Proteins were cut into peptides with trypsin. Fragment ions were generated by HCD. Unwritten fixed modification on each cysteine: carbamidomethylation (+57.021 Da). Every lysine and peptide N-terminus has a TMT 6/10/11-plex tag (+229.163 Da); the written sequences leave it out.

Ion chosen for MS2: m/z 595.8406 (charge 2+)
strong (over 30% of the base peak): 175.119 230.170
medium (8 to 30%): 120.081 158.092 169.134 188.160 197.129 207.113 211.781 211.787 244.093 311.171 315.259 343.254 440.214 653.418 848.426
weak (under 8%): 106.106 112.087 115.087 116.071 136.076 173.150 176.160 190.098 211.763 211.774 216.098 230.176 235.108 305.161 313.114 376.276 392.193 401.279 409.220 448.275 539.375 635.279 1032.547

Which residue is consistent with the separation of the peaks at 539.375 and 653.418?
The distance between the peaks is 114.043, which fits the residue mass of asparagine (N), 114.043.

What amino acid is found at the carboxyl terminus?
Arginine, written R.

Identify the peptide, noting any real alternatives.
{"LPVNESFR": "99%"}

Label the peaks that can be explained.
112.087,Imm-R-NH3
120.081,Imm-F
158.092,y1-NH3+
175.119,y1+
230.170,whole tag
305.161,y2-NH3+
311.171,internal PVN
315.259,a1+
343.254,b1+
392.193,y3-NH3+
409.220,y3+
440.214,internal PVNE
539.375,b3+
635.279,y5-NH3+
653.418,b4+
848.426,y7+

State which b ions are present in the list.
b1, b3 and b4.

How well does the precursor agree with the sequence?
From the calculated m/z, 595.8402, an error of +0.7 ppm follows.